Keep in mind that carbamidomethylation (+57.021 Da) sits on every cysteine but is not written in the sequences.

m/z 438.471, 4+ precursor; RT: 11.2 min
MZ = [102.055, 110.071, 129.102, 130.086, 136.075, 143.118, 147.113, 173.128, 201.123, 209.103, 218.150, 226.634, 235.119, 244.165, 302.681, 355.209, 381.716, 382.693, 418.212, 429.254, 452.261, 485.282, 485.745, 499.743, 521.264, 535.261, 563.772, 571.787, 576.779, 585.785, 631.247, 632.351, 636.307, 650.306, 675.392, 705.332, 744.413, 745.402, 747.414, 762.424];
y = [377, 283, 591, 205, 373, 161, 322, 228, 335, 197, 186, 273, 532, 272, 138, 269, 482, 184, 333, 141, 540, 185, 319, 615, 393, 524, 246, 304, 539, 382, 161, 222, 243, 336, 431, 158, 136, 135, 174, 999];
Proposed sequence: RSSNYRAYATEPHAK
Chance of being right: 99%
Mods: none
Chemical formula: C75H115N25O24
Matched intensity: 57%
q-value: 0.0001
Taxon: Homo sapiens
Order not shown by the fragments: R1-R6
Peak assignments:
102.055  immonium E
110.071  immonium H
129.102  y1-H2O
130.086  y1-NH3
136.075  immonium Y
147.113  y1
201.123  y2-NH3
209.103  internal HA
218.150  y2
226.634  y4^2
235.119  internal PH
355.209  y3
382.693  b6^2
418.212  b7^2
452.261  y4
499.743  b8^2
535.261  b9^2
576.779  b10-H2O^2
585.785  b10^2
650.306  b11^2
Further peaks fit a co-eluting peptide: LSQRFPK [z=2] - y2 244.165, b4 485.282, b5 632.351, y5 675.392, y6 762.424

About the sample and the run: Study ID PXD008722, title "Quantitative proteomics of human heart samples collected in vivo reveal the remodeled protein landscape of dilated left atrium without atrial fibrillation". Organism: Homo sapiens. The sample: material: right atrium biopsy; clinical group: mitral valve regurgitation; fraction: 2. The proteins were cleaved with trypsin. Acquired on Q Exactive with HCD.